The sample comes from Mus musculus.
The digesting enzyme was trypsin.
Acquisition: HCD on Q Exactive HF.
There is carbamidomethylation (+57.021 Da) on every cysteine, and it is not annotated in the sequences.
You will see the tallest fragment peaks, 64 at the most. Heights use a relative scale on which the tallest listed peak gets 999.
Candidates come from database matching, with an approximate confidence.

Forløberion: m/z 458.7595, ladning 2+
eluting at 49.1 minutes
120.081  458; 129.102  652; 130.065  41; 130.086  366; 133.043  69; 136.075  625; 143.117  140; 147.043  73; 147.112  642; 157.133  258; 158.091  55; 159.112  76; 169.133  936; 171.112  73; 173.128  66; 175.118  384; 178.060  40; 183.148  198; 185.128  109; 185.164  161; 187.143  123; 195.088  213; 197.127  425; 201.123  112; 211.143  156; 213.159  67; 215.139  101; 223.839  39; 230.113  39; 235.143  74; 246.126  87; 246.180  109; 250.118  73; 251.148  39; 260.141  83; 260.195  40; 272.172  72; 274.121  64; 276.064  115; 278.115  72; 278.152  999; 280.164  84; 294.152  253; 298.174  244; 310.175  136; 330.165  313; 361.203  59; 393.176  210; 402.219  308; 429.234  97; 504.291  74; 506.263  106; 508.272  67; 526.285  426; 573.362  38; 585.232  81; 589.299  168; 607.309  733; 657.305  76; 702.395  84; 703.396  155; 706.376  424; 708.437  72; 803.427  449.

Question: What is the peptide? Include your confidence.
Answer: IPVTLN(deam)MK
How sure: high
Alternatives: none close

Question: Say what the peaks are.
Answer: {"278.15": "y2", "607.31": "y5", "129.10": "y1-18", "147.11": "y1", "803.43": "y7", "526.29": "internal PVTLN(deam)", "706.38": "y6", "130.09": "y1-17", "330.17": "internal TLN(deam)", "402.22": "y7^2", "298.17": "internal PVT", "393.18": "y3", "183.15": "a2", "589.30": "y5-18", "211.14": "b2", "506.26": "y4", "429.23": "internal VTLN(deam)", "280.16": "internal PVT-18", "260.14": "y2-18"}

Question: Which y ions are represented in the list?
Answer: y1, y2, y3, y4, y5, y6 and y7.

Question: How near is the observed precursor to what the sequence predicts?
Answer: Error in ppm: -6.0 (calculated m/z 458.7622).